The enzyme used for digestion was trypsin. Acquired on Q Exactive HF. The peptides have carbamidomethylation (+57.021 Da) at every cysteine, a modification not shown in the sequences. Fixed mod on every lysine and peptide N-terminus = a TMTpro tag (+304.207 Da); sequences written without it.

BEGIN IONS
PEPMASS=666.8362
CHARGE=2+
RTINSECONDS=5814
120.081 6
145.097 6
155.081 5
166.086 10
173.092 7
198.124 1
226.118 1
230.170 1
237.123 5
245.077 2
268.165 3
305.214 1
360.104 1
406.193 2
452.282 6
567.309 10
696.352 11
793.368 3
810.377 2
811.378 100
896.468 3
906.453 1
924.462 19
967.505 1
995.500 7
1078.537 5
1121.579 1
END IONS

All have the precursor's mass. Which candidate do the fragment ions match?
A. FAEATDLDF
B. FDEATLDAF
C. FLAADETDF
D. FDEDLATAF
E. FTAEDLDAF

D
Number of matched b and y ions: 2 for A, 5 for B, 2 for C, 8 for D and 3 for E.

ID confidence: confident, 99%
Explained peaks: {"120.08": "F immonium", "145.10": "AT-CO internal", "155.08": "AT-H2O internal", "166.09": "y1", "173.09": "AT internal", "237.12": "y2", "245.08": "DE internal", "305.21": "tag ion", "360.10": "DED internal", "452.28": "b1", "567.31": "b2", "696.35": "b3", "793.37": "b4-H2O", "811.38": "b4", "896.47": "a5", "906.45": "b5-H2O", "924.46": "b5", "967.51": "a6", "995.50": "b6", "1078.54": "b7-H2O"}